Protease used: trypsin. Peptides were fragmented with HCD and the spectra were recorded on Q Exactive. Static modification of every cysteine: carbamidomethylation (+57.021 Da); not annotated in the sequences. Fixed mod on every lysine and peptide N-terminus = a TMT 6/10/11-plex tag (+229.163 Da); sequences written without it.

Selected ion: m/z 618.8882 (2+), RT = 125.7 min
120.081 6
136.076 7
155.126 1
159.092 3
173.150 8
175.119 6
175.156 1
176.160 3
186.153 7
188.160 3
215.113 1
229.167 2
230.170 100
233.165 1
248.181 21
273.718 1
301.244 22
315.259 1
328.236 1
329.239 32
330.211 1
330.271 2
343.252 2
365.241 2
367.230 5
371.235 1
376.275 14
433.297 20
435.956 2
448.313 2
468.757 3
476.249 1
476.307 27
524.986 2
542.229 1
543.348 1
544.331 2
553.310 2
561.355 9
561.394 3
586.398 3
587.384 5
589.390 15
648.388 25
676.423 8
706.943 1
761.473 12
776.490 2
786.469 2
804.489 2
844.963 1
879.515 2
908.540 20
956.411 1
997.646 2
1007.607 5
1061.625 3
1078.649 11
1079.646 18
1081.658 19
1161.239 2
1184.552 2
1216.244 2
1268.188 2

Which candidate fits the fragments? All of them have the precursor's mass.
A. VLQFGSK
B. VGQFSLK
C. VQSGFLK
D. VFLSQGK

The peptide is VFLSQGK (D). Matches (b and y ions) = 3 for A, 3 for B, 4 for C and 11 for D.

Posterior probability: 0.99
Peak labels:
* 230.17 = cleaved tag
* 329.24 = b1
* 476.31 = b2
* 648.39 = y4
* 301.24 = a1
* 433.30 = y2
* 908.54 = y6
* 589.39 = b3
* 376.28 = y1
* 761.47 = y5
* 561.36 = y3
* 676.42 = b4
* 120.08 = immonium F
* 561.39 = a3
* 804.49 = b5
* 448.31 = a2
* 776.49 = a5
* 544.33 = y3-NH3
* 786.47 = b5-H2O
* 543.35 = y3-H2O
* 476.25 = int(FLSQ)